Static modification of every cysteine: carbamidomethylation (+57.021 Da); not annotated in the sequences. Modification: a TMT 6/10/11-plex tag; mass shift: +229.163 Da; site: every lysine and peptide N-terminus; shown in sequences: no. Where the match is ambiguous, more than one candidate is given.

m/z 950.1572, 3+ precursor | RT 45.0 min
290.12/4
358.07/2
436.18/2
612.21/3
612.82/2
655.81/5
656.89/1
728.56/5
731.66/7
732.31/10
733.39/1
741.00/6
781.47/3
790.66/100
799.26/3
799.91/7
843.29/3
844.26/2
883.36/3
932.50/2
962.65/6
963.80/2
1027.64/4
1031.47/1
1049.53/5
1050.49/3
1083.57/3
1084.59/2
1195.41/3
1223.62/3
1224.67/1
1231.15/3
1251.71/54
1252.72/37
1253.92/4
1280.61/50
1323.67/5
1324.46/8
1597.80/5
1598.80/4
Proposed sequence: QPSWDPSPVSSTVPAPSPLSAAAVSPS (0.90)
Modified residues: only the fixed ones
Elemental formula: C124[13C]4H199N30[15N]O42
Calculated monoisotopic mass: 2847.4493 Da
Matched intensity: 78%
Bonds covered: 10 of 26
Organism: Homo sapiens
Measured neutral mass: 2847.450 Da
Specificity: one end was not made by the enzyme
Residues whose order the peaks leave open: P2-W4, P6-S7, P8-V9, S10-V13, P14-A15, P16-A22, A23-V24, P26-S27
Peaks accounted for:
y(3): 290.12
b(1): 358.07
b(4): 728.56
b(13)-H2O(2+): 790.66
b(13)(2+): 799.26
b(5): 843.29
b(15)(2+): 883.36
b(7): 1027.64
y(12): 1083.57
y(12) 13C: 1084.59
b(22)(2+): 1195.41
b(9): 1223.62
b(9) 13C: 1224.67
y(14): 1251.71
y(14) 13C: 1252.72
b(24)(2+): 1280.61
b(25)(2+): 1323.67
b(13): 1597.80
b(13) 13C: 1598.80

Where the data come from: The origin of the sample is Homo sapiens. Experimental condition: material: cell line lysate. Digestion: trypsin. Note that the data were acquired on Orbitrap Fusion with CID fragmentation. MS2 resolution: low (0.5 m/z tolerance).